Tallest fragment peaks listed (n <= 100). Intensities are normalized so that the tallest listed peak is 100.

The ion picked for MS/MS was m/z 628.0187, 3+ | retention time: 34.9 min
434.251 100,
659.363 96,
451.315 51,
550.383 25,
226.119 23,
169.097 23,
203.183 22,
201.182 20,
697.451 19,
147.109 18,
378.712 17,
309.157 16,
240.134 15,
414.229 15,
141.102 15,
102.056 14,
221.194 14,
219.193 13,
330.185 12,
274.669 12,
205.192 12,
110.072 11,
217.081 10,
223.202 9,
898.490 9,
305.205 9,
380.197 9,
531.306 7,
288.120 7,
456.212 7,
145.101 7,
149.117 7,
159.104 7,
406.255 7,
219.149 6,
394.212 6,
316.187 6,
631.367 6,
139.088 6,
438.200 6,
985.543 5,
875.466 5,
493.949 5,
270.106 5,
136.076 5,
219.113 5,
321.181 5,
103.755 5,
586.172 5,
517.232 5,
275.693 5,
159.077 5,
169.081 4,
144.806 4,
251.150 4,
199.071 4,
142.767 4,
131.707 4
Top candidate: [iTRAQ8plex]-EPQPAASEAFVK[iTRAQ8plex]
Match probability: 0.99
Modified residues: an iTRAQ 8-plex tag on the N-terminus and an iTRAQ 8-plex tag on K12 | Formula: C71[13C]14H136N20[15N]2O25 | Mass error: -6.1 ppm | Share of listed intensity explained: 58% | Backbone bonds with an ion: 7 of 11 | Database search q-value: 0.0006 | Order not fixed by the main ion series: P4-A6, S7-A9
Marked peaks: imm. E = 102.056; int PA-CO = 141.102; int AS = 159.077; int PA = 169.097; int SE-H2O = 199.071; int SE = 217.081; int AF = 219.113; int PQ = 226.119; int PAA = 240.134; int ASE-H2O = 270.106; y2(2+) = 275.693; int ASE = 288.120; a1 = 406.255; b1 = 434.251; y1 = 451.315; b2 = 531.306; y2 = 550.383; a3 = 631.367; b3 = 659.363; y3 = 697.451; b6 = 898.490

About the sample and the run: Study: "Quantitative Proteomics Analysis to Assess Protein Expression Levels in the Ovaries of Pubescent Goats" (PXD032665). Species sampled: Capra hircus. Sample conditions: strain: Anhui white goat; material: ovary; itraq mix: prepubertal and pubertal ovaries. Proteins were proteolysed with trypsin. Measurements were performed with Q Exactive HF as the instrument.